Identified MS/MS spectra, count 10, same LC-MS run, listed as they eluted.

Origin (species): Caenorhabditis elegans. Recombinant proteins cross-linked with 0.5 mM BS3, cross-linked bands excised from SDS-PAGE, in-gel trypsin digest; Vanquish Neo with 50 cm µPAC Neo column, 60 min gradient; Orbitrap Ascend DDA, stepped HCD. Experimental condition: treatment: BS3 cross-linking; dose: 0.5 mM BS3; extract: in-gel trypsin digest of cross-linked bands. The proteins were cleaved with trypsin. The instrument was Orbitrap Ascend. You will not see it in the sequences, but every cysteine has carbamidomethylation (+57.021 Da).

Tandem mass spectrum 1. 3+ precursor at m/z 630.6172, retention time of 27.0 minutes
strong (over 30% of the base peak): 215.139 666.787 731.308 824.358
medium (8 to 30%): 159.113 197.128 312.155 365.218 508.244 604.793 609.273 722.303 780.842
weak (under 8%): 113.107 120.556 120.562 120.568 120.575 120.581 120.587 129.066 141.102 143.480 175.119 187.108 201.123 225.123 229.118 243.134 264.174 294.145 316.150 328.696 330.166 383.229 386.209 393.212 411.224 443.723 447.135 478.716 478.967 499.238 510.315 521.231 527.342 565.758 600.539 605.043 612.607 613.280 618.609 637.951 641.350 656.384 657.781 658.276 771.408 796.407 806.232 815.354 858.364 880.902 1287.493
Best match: ELSVEDSDEDDEPVRR, probability 0.99
Ion assignments: 175.119 y1; 527.342 y4; 264.174 y4++; 656.384 y5; 328.696 y5++; 771.408 y6; 386.209 y6++; 443.723 y7++; 508.244 y8++; 565.758 y9++; 609.273 y10++; 666.787 y11++; 731.308 y12++; 780.842 y13++; 824.358 y14++; 880.902 y15++; 243.134 b2; 330.166 b3; 858.364 b15++; 510.315 y4-NH3; 499.238 y8-H2O++; 657.781 y11-H2O++; 658.276 y11-NH3++; 722.303 y12-H2O++; 815.354 y14-H2O++; 225.123 b2-H2O; 312.155 b3-H2O; 411.224 b4-H2O; 215.139 a2; 159.113 internal-SV-CO; 187.108 internal-SV; 197.128 internal-PV; 201.123 internal-LS; 229.118 internal-VE; 316.150 internal-SVE; 447.135 internal-EDSD

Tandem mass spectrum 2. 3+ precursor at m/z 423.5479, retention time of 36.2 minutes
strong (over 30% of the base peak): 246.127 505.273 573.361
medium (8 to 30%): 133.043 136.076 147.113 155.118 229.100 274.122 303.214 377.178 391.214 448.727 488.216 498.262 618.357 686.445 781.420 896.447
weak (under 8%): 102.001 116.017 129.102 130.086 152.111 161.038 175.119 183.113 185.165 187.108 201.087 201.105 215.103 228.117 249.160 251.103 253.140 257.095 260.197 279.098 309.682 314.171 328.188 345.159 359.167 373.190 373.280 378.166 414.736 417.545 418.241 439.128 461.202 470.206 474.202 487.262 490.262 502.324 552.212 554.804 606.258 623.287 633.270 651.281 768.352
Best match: CLVDYISDRK, probability 0.99
Ion assignments: 147.113 y1; 303.214 y2; 152.111 y2++; 418.241 y3; 505.273 y4; 253.140 y4++; 618.357 y5; 309.682 y5++; 781.420 y6; 391.214 y6++; 896.447 y7; 448.727 y7++; 498.262 y8++; 554.804 y9++; 274.122 b2; 373.190 b3; 488.216 b4; 651.281 b5; 129.102 y1-H2O; 130.086 y1-NH3; 487.262 y4-H2O; 470.206 b4-H2O; 633.270 b5-H2O; 133.043 a1; 246.127 a2; 623.287 a5; 417.545 precursor-H2O+++; 187.108 internal-VD-CO; 215.103 internal-VD; 251.103 internal-DY-CO; 279.098 internal-DY; 328.188 internal-LVD; 359.167 internal-SDR; 378.166 internal-VDY; 136.076 imm Y

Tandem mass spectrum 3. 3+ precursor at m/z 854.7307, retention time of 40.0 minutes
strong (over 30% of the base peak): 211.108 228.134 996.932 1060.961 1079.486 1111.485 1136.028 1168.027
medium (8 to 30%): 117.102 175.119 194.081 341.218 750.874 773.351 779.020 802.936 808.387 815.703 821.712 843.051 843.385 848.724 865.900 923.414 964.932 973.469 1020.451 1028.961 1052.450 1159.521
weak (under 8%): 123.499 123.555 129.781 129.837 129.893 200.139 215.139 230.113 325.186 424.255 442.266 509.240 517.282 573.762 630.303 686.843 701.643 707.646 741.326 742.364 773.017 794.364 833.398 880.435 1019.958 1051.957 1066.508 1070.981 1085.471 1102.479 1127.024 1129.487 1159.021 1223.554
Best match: VQLTQM[Oxidation]DDDQLLENEQEARDR, probability 0.99
Ion assignments: 175.119 y1; 517.282 y4; 509.240 y8++; 573.762 y9++; 630.303 y10++; 686.843 y11++; 750.874 y12++; 808.387 y13++; 865.900 y14++; 923.414 y15++; 996.932 y16++; 1060.961 y17++; 1111.485 y18++; 741.326 y18+++; 1168.027 y19++; 779.020 y19+++; 821.712 y20+++; 228.134 b2; 341.218 b3; 442.266 b4; 1129.487 y9-NH3; 742.364 y12-NH3++; 964.932 y16-CH4SO++; 1028.961 y17-CH4SO++; 1051.957 y17-H2O++; 1052.450 y17-NH3++; 1079.486 y18-CH4SO++; 1102.479 y18-H2O++; 1136.028 y19-CH4SO++; 1159.021 y19-H2O++; 1159.521 y19-NH3++; 1223.554 y20-NH3++; 211.108 b2-NH3; 424.255 b4-H2O; 200.139 a2; 833.398 precursor-CH4SO+++; 848.724 precursor-H2O+++; 215.139 internal-LT; 230.113 internal-TQ

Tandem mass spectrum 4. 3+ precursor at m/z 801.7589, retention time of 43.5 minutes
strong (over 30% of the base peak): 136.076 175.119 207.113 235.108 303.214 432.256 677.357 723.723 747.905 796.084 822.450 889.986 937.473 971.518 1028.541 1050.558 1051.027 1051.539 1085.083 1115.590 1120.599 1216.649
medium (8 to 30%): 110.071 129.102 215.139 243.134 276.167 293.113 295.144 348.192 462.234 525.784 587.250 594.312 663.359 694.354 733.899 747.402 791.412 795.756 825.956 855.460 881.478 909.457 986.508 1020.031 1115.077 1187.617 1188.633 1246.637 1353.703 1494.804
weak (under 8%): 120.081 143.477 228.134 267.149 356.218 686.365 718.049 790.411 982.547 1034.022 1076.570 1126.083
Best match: YALNYQRPPLHIDKFDEKR, probability 0.99
Ion assignments: 175.119 y1; 303.214 y2; 432.256 y3; 694.354 y5; 822.450 y6; 937.473 y7; 1050.558 y8; 525.784 y8++; 1187.617 y9; 594.312 y9++; 1494.804 y12; 747.905 y12++; 825.956 y13++; 889.986 y14++; 971.518 y15++; 1028.541 y16++; 1085.083 y17++; 723.723 y17+++; 1120.599 y18++; 747.402 y18+++; 235.108 b2; 348.192 b3; 462.234 b4; 909.457 b7; 1216.649 b10; 1353.703 b11; 677.357 b11++; 733.899 b12++; 791.412 b13++; 855.460 b14++; 986.508 b16++; 1051.027 b17++; 1115.077 b18++; 881.478 y14-NH3++; 1020.031 y16-NH3++; 1076.570 y17-NH3++; 207.113 a2; 795.756 precursor-H2O+++; 796.084 precursor-NH3+++; 228.134 internal-LN; 110.071 imm H; 120.081 imm F; 136.076 imm Y

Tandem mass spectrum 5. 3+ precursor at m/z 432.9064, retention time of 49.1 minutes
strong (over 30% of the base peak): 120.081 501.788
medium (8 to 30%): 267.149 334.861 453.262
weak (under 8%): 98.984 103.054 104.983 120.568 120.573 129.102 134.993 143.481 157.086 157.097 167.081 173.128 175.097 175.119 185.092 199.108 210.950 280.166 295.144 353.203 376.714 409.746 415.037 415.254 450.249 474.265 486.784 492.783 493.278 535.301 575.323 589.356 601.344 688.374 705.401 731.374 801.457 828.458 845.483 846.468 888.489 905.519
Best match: FFPSLSSLSRR, probability 0.99
Ion assignments: 175.119 y1; 705.401 y6; 353.203 y6++; 409.746 y7++; 905.519 y8; 453.262 y8++; 501.788 y9++; 334.861 y9+++; 575.323 y10++; 295.144 b2; 601.344 y5-NH3; 688.374 y6-NH3; 801.457 y7-NH3; 888.489 y8-NH3; 492.783 y9-H2O++; 493.278 y9-NH3++; 267.149 a2; 157.097 internal-PS-CO; 167.081 internal-PS-H2O; 185.092 internal-PS; 120.081 imm F

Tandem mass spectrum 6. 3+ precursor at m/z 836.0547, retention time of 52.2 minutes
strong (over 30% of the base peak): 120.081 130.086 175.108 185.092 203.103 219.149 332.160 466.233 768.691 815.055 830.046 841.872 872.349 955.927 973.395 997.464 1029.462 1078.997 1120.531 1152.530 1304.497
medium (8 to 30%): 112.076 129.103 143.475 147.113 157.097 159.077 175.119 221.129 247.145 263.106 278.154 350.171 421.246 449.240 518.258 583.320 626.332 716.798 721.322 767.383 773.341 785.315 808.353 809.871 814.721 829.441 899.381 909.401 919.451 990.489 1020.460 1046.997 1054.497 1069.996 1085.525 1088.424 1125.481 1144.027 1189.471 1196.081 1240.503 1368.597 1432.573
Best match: TTFVFLDHLKDTDTSGM[Oxidation]DSTMK, probability 0.99
Ion assignments: 147.113 y1; 278.154 y2; 466.233 y4; 785.315 y7; 872.349 y8; 973.395 y9; 1088.424 y10; 1189.471 y11; 1304.497 y12; 716.798 y13++; 773.341 y14++; 841.872 y15++; 899.381 y16++; 955.927 y17++; 1029.462 y18++; 1078.997 y19++; 1152.530 y20++; 768.691 y20+++; 203.103 b2; 350.171 b3; 449.240 b4; 767.383 b13++; 129.103 y1-H2O; 130.086 y1-NH3; 721.322 y7-CH4SO; 808.353 y8-CH4SO; 909.401 y9-CH4SO; 1240.503 y12-CH4SO; 1368.597 y13-CH4SO; 809.871 y15-CH4SO++; 997.464 y18-CH4SO++; 1020.460 y18-H2O++; 1046.997 y19-CH4SO++; 1069.996 y19-H2O++; 1120.531 y20-CH4SO++; 1144.027 y20-NH3++; 185.092 b2-H2O; 332.160 b3-H2O; 175.108 a2; 421.246 a4; 814.721 precursor-CH4SO+++; 830.046 precursor-H2O+++; 219.149 internal-FV-CO; 247.145 internal-FV; 120.081 imm F; 815.055 precursor-CH4SO+++ M+1

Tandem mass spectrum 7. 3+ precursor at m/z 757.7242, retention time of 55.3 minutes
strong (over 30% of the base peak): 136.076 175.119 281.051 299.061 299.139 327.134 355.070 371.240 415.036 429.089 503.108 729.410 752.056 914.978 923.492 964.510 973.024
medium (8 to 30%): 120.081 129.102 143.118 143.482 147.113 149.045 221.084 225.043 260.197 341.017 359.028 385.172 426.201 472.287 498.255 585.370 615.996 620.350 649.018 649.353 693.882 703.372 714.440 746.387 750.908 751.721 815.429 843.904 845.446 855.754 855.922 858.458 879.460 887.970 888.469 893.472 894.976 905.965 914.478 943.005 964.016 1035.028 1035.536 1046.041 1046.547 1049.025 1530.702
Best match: YYVAQENFPFRDRIPSLR, probability 0.90
Ion assignments: 175.119 y1; 472.287 y4; 585.370 y5; 371.240 y6++; 887.970 y14++; 923.492 y15++; 615.996 y15+++; 973.024 y16++; 649.018 y16+++; 703.372 y17+++; 327.134 b2; 426.201 b3; 1530.702 b12; 843.904 b13++; 1049.025 b17++; 620.350 y10-NH3++; 693.882 y11-NH3++; 750.908 y12-NH3++; 815.429 y13-NH3++; 879.460 y14-NH3++; 914.478 y15-H2O++; 914.978 y15-NH3++; 964.016 y16-H2O++; 964.510 y16-NH3++; 1046.041 y17-NH3++; 299.139 a2; 751.721 precursor-H2O+++; 752.056 precursor-NH3+++; 120.081 imm F; 136.076 imm Y; 649.353 y16+++ M+1; 888.469 y14++ M+1; 1046.547 y17-NH3++ M+1

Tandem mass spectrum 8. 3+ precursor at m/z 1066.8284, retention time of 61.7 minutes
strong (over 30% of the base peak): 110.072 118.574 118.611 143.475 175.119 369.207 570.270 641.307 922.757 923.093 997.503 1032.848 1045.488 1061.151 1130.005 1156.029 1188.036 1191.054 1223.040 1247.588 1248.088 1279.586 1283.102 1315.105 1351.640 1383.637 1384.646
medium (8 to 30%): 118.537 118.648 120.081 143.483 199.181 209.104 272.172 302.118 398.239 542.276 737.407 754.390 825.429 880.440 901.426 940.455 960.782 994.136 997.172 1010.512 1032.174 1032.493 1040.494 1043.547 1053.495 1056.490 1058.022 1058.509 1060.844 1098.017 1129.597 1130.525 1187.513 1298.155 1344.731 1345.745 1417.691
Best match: MSTLHALADM[Oxidation]FSSSYLSQSLCDTFASRR, probability 0.90
Ion assignments: 175.119 y1; 737.407 y6; 369.207 y6++; 1056.490 y18++; 1130.005 y19++; 1187.513 y20++; 1223.040 y21++; 1279.586 y22++; 1315.105 y23++; 1383.637 y24++; 994.136 y26+++; 570.270 b5; 641.307 b6; 754.390 b7; 825.429 b8; 940.455 b9; 1098.017 y19-CH4SO++; 1247.588 y22-CH4SO++; 1283.102 y23-CH4SO++; 1351.640 y24-CH4SO++; 302.118 b3-H2O; 542.276 a5; 1045.488 precursor-CH4SO+++; 1061.151 precursor-NH3+++; 110.072 imm H; 120.081 imm F; 1248.088 y22-CH4SO++ M+1

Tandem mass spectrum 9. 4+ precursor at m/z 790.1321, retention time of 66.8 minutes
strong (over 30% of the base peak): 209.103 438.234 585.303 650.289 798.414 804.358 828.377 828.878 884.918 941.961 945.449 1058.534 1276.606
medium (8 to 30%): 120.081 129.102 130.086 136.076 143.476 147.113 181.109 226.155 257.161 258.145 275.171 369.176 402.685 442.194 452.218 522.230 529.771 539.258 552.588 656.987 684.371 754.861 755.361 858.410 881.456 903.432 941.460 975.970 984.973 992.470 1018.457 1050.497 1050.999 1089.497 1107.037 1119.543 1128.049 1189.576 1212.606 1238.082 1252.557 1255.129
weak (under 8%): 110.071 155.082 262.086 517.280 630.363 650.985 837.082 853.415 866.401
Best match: HAPTDQPGVDAYKQM[Oxidation]LISMLM[Oxidation]NVFYQK, probability 0.99
Ion assignments: 147.113 y1; 275.171 y2; 438.234 y3; 585.303 y4; 684.371 y5; 798.414 y6; 945.449 y7; 1058.534 y8; 529.771 y8++; 1189.576 y9; 1276.606 y10; 1128.049 y18++; 209.103 b2; 522.230 b5; 650.289 b6; 804.358 b8; 402.685 b8++; 903.432 b9; 452.218 b9++; 1018.457 b10; 1089.497 b11; 1252.557 b12; 754.861 b14++; 828.377 b15++; 552.588 b15+++; 884.918 b16++; 941.460 b17++; 984.973 b18++; 656.987 b18+++; 1050.497 b19++; 1107.037 b20++; 858.410 b23+++; 129.102 y1-H2O; 130.086 y1-NH3; 257.161 y2-H2O; 258.145 y2-NH3; 881.456 y7-CH4SO; 1212.606 y10-CH4SO; 1119.543 y18-NH3++; 975.970 b18-H2O++; 181.109 a2; 155.082 internal-PG; 262.086 internal-M[Oxidation]N; 369.176 internal-PGVD; 442.194 internal-PTDQ; 517.280 internal-KQM[Oxidation]L; 110.071 imm H; 120.081 imm F; 136.076 imm Y; 755.361 b14++ M+1; 828.878 b15++ M+1; 941.961 b17++ M+1; 1050.999 b19++ M+1

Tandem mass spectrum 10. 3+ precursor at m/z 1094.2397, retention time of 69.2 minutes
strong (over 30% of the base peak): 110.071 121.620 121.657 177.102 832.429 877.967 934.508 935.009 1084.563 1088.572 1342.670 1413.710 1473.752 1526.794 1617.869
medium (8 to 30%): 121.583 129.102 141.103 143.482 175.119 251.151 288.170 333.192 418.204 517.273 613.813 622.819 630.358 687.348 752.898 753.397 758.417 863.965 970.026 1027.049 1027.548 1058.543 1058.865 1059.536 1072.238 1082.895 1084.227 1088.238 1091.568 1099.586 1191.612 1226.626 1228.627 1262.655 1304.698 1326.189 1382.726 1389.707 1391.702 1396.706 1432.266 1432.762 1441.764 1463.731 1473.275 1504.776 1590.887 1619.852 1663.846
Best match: MGETVRPSSIVSFLLHIANENNLQIVQDR, probability 0.99
Ion assignments: 175.119 y1; 418.204 y3; 517.273 y4; 630.358 y5; 758.417 y6; 1099.586 y9; 1228.627 y10; 1342.670 y11; 1413.710 y12; 1526.794 y13; 1663.846 y14; 832.429 y14++; 622.819 b12++; 1391.702 b13; 1504.776 b14; 752.898 b14++; 1617.869 b15; 877.967 b16++; 934.508 b17++; 970.026 b18++; 1027.049 b19++; 1091.568 b20++; 1326.189 b24++; 1382.726 b25++; 1432.266 b26++; 1226.626 b12-H2O; 613.813 b12-H2O++; 687.348 b13-H2O++; 1088.238 precursor-H2O+++; 1088.572 precursor-NH3+++; 251.151 internal-LH; 110.071 imm H; 753.397 b14++ M+1; 935.009 b17++ M+1; 1027.548 b19++ M+1; 1432.762 b26++ M+1